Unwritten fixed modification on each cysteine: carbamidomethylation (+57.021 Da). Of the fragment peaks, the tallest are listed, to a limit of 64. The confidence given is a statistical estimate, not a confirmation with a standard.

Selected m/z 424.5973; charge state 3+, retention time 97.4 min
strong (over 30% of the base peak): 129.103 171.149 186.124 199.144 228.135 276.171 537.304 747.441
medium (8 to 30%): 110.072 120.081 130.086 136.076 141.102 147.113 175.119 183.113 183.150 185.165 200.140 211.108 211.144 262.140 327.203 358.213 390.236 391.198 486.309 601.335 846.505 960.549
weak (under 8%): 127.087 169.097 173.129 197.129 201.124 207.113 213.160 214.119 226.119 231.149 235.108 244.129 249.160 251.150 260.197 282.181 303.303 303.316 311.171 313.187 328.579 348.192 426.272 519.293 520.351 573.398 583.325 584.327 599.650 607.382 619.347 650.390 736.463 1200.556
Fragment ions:
* 120.081 = imm(F)
* 129.103 = y1-H2O
* 130.086 = y1-NH3
* 147.113 = y1
* 171.149 = a2
* 199.144 = b2
* 244.129 = y2-H2O
* 262.140 = y2
* 311.171 = NVP internal
* 327.203 = VIN internal
* 358.213 = PIF internal
* 390.236 = y3
* 391.198 = FKD internal
* 426.272 = b4
* 486.309 = PIFK internal
* 519.293 = y4-H2O
* 537.304 = y4
* 601.335 = PIFKD internal
* 650.390 = y5
* 747.441 = y6
* 846.505 = y7
* 960.549 = y8
Assignment: VVINVPIFKDK (almost certain, 99%)
Formula: C61H102N14O15; Precursor error: +4.1 ppm; Explained intensity: 49%; Source protein: Glutamate--cysteine ligase catalytic subunit (Gclc, P97494); Residues: 201-211; Organism: Mus musculus

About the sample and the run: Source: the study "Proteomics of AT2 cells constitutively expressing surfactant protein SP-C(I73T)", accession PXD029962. The sample was taken from Mus musculus. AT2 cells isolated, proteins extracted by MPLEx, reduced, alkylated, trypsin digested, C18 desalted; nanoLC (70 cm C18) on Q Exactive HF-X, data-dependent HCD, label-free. Sample details: strain: C57BL/6J; material: isolated lung alveolar type 2 cells; genotype: Sftpc I73T knock-in with Emc3 deletion in AT2 cells (I73T/CreERT;Emc3 flox/flox). The protease used was trypsin. Fragmented by HCD.